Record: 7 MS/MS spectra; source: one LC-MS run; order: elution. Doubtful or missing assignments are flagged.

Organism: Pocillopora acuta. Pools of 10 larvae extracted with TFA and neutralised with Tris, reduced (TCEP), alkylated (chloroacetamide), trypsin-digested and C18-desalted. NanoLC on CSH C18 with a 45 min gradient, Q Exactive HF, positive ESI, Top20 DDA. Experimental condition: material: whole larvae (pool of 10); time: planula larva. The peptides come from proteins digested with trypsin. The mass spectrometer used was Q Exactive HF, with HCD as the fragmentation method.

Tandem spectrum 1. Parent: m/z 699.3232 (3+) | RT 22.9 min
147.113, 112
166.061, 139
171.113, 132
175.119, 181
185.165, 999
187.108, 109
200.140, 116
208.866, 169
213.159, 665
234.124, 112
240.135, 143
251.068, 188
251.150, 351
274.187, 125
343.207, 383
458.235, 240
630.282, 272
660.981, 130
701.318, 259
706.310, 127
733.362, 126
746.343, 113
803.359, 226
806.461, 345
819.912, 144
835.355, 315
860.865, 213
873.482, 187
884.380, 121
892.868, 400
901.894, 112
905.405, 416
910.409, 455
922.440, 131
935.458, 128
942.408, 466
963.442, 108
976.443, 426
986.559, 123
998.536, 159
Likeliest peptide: LVVDNGSGM[+15.9949]CKAGFAGDDAPR, 90%
Peaks accounted for: 185.165 (a2); 213.159 (b2); 942.408 (y19++); 910.409 (y19-CH4SO++); 976.443 (y10); 905.405 (y9); 892.868 (y18++); 343.207 (y3); 835.355 (y17++); 630.282 (y6); 701.318 (y7); 458.235 (y4); 803.359 (y17-CH4SO++); 860.865 (y18-CH4SO++); 175.119 (y1); 706.310 (y14++); 200.140 (internal KA)

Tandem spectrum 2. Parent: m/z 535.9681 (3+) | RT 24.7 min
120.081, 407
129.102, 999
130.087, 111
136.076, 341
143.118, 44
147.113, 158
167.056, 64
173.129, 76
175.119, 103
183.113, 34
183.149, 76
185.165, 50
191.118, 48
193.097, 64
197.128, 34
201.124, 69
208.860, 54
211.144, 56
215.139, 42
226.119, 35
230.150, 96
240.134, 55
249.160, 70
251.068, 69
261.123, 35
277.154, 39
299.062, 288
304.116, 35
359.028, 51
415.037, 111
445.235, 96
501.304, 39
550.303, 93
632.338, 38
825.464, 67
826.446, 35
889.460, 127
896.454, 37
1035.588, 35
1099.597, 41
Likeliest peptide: TKIYPLPHM(ox)YVVK via the M+1 peak, 75%; or something else, 25%
Peaks accounted for: 129.102 (y1-H2O); 136.076 (immonium Y); 147.113 (y1); 889.460 (y7); 130.087 (y1-NH3); 230.150 (b2); 445.235 (y7++); 550.303 (y9++); 173.129 (y3++); 825.464 (y7-CH4SO); 1099.597 (y9)

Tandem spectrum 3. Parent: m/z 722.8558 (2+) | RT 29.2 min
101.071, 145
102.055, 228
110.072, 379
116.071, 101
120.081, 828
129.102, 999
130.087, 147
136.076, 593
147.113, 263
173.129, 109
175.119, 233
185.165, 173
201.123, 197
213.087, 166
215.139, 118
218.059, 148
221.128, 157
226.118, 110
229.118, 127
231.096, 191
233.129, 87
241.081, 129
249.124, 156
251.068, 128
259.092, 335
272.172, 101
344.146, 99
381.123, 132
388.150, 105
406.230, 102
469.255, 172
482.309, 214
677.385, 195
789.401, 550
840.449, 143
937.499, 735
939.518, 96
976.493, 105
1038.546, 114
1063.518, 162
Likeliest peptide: EEFTPYGTITSAK via the M+1 peak, 99%
Mods: none
Monoisotopic mass: 1442.6929 Da
Bond coverage: 7 of 12
Residues whose order the peaks leave open: G7-I9, T10-A12
Peaks accounted for: 129.102 (y1-H2O); 120.081 (immonium F); 937.499 (y9); 136.076 (immonium Y); 259.092 (b2); 147.113 (y1); 102.055 (a1); 201.123 (y2-NH3); 677.385 (y7); 231.096 (a2); 469.255 (y9++); 221.128 (internal FT-CO); 249.124 (internal FT); 130.087 (y1-NH3); 840.449 (y8); 241.081 (b2-H2O); 215.139 (internal TI); 1038.546 (y10); 388.150 (b3-H2O); 406.230 (y4)

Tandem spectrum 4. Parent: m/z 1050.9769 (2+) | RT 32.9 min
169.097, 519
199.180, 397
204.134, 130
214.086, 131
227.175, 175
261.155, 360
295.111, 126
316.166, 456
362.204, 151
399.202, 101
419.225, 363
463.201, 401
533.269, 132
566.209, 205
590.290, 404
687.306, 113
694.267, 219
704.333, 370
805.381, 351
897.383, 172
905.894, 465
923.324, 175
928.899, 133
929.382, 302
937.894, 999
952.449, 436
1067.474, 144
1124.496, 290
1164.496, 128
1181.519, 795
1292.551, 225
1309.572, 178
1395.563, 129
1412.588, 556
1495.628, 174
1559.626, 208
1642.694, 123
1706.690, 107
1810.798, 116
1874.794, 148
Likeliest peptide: IIPSFMCQGGDFTNGNGTGGK, 40%; or something else, 60%
Peaks accounted for: 937.894 (y19++); 1181.519 (y13); 1412.588 (y15); 952.449 (y10); 590.290 (y7); 463.201 (internal PSFM); 199.180 (a2); 704.333 (y8); 419.225 (y5); 261.155 (y3); 805.381 (y9); 929.382 (y19-NH3++); 1124.496 (y12); 1292.551 (y14-NH3); 694.267 (internal PSFMCQ); 566.209 (internal PSFMC); 1309.572 (y14); 227.175 (b2); 362.204 (y4); 1874.794 (y19); 1067.474 (y11); 533.269 (y6); 204.134 (y2); 1395.563 (y15-NH3); 1164.496 (y13-NH3); 687.306 (y8-NH3)

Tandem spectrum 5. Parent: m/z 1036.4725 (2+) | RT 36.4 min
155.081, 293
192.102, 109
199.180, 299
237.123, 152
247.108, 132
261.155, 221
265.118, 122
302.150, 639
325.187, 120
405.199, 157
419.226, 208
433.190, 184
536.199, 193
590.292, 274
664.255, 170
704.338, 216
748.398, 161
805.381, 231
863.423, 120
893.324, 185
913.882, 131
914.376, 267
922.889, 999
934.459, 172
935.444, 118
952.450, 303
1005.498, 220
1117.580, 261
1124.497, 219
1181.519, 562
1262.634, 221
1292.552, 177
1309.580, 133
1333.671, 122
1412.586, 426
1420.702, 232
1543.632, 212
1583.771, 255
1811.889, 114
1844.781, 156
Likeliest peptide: IIPGFMCQGGDFTNGNGTGGK via the M+1 peak, 90%
Peaks accounted for: 922.889 (y19++); 302.150 (internal PGF); 1181.519 (y13); 1412.586 (y15); 952.450 (y10); 199.180 (a2); 155.081 (internal PG); 590.292 (y7); 914.376 (y19-NH3++); 805.381 (y9); 261.155 (y3); 1124.497 (y12); 704.338 (y8); 1543.632 (y16); 419.226 (y5); 536.199 (internal PGFMC); 433.190 (internal PGFM); 1292.552 (y14-NH3); 664.255 (internal PGFMCQ); 1844.781 (y19); 1309.580 (y14); 913.882 (y19-H2O++)

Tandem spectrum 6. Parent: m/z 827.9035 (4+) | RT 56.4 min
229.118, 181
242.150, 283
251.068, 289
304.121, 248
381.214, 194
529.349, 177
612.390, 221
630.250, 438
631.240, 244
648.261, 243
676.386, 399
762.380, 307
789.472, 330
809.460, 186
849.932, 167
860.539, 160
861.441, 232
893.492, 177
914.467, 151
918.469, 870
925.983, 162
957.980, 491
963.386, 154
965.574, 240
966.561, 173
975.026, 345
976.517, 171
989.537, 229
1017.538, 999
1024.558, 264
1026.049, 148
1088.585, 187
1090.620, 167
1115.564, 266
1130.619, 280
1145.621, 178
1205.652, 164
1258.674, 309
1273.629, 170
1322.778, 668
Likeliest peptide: EAFDNAISDLDSLSEDSYKDSTLIM(ox)QLLR via the M+3 peak, 90%
Mods: oxidation on M25
Monoisotopic mass: 3304.5657 Da
Bond coverage: 10 of 28
Residues whose order the peaks leave open: E1-A6, I7-L10, D11-L13, D16-K19, S21-L23, Q26-R29
Peaks accounted for: 957.980 (y16++); 630.250 (b6-H2O); 676.386 (y5); 789.472 (y6); 1115.564 (y19++); 631.240 (b6-NH3); 648.261 (b6); 529.349 (y4); 1090.620 (y9); 849.932 (y14++); 1205.652 (y10); 925.983 (y16-CH4SO++); 914.467 (y15++)

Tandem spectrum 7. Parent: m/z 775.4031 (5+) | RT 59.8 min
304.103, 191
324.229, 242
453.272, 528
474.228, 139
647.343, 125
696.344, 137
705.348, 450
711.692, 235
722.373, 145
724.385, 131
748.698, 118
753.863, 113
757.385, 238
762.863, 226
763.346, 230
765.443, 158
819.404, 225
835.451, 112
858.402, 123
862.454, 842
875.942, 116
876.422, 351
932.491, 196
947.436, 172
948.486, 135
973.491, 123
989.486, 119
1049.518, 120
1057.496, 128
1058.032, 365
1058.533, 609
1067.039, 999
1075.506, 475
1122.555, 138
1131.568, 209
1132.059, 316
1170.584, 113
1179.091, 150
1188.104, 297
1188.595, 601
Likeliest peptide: AGSAVDDFIAQLVPLLEPGDIIIDGGNSEYRDSIRR via the M+1 peak, 90%
Mods: none
Monoisotopic mass: 3870.9752 Da
Bond coverage: 13 of 35
Residues whose order the peaks leave open: A1-I9, P14-L15, P18-D20, G25-R36
Peaks accounted for: 1067.039 (y19++); 862.454 (y23+++); 1058.533 (y19-NH3++); 1188.595 (b12); 453.272 (internal PLLE); 1075.506 (b11); 705.348 (y12++); 1058.032 (y19-H2O++); 876.422 (b9); 1188.104 (y21++); 324.229 (internal PLL); 711.692 (y19+++); 762.863 (y13++); 819.404 (y14++); 1131.568 (y20++); 932.491 (y16++); 947.436 (b10); 1179.091 (y21-H2O++); 1122.555 (y20-H2O++); 696.344 (y12-H2O++); 948.486 (y7-NH3); 1057.496 (b11-H2O); 858.402 (b9-H2O); 875.942 (y15++); 753.863 (y13-H2O++); 1170.584 (b12-H2O)